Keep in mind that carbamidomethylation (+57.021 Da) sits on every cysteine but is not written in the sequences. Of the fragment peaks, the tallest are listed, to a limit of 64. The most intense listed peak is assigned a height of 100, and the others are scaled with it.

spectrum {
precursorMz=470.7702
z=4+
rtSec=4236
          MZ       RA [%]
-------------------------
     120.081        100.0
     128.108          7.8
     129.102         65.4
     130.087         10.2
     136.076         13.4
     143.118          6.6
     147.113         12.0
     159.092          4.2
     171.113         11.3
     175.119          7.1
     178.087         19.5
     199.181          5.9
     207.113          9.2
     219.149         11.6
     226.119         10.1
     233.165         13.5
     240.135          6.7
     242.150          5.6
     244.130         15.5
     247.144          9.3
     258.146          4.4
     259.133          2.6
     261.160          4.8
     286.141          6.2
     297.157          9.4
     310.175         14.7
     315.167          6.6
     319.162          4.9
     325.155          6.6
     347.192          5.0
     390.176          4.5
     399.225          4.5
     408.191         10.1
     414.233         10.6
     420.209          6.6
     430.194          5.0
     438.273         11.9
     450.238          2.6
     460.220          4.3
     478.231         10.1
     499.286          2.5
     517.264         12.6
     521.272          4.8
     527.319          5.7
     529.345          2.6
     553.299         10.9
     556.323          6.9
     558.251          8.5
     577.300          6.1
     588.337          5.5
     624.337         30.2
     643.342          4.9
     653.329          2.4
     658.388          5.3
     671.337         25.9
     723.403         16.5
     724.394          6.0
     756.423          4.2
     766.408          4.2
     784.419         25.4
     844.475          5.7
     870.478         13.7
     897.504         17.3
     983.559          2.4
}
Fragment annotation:
m/z 147.11: y1
m/z 310.18: y2
m/z 438.27: y3
m/z 553.30: y4
m/z 624.34: y5
m/z 723.40: y6
m/z 870.48: y7
m/z 983.56: y8
m/z 171.11: b2
m/z 242.15: b3
m/z 499.29: b5
m/z 671.34: b7
m/z 784.42: b8
m/z 897.50: b9
m/z 129.10: y1-H2O
m/z 130.09: y1-NH3
m/z 653.33: b7-H2O
m/z 766.41: b8-H2O
m/z 143.12: a2
m/z 643.34: a7
m/z 756.42: a8
m/z 219.15: internal FV-CO
m/z 233.17: internal LF-CO
m/z 240.14: internal EK-H2O
m/z 244.13: internal DK
m/z 247.14: internal FV
m/z 258.15: internal EK
m/z 261.16: internal LF
m/z 286.14: internal GDL
m/z 297.16: internal EKG-H2O
m/z 315.17: internal EKG
m/z 399.23: internal GDLI
m/z 414.23: internal KGDL
m/z 430.19: internal EKGD
m/z 478.23: internal ADKY
m/z 120.08: immonium F
m/z 136.08: immonium Y
Ranking:
1) LGAEKGDLILFVADKYK	very strong
Modified residues: none | Chemical formula: C88H142N20O25 | Monoisotopic mass: 1879.0455 Da | Bond coverage: 13 of 16 | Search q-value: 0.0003 | From protein: Aspartate--tRNA(Asp/Asn) ligase (aspS, Q73MC2) | Location: 388-404 | Taxon: Treponema denticola | Neutral mass: 1879.052 Da

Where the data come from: The sample was obtained from Treponema denticola ATCC 35405. Sample details: strain: ATCC 35405. Digested with trypsin. Acquisition: HCD on Q Exactive.